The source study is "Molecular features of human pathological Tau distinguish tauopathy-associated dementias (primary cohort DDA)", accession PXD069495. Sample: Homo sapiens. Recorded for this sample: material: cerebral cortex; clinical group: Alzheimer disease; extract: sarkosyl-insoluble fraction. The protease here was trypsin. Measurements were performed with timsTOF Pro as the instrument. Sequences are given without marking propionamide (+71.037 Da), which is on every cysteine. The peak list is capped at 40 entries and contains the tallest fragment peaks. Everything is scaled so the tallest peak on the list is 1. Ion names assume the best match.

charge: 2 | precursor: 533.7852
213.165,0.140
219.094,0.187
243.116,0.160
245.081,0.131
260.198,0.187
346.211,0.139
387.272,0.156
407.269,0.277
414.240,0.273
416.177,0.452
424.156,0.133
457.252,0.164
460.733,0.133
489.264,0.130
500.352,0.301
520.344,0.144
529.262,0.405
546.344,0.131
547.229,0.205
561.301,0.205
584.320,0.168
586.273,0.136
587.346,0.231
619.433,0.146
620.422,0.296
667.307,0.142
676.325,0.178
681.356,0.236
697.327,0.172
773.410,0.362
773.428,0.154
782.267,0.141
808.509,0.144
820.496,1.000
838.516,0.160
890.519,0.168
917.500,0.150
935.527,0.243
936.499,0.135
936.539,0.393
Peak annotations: 260.198 is y2 +LK | 407.269 is y3 +F | 520.344 is y4 +L | 820.496 is y7 +SNV | 935.527 is y8 +D | 547.229 is b5 | 917.500 is y8-18 | 414.240 is internal SNVL | 416.177 is internal DSNV
Candidates, best first:
  MDSNVLFLK: 0.99
Formula: C48H79N11O14S
Error: +2.8 ppm
Intensity explained: 33%
Species: Homo sapiens
Residues whose order the peaks leave open: S3-V5, L8-K9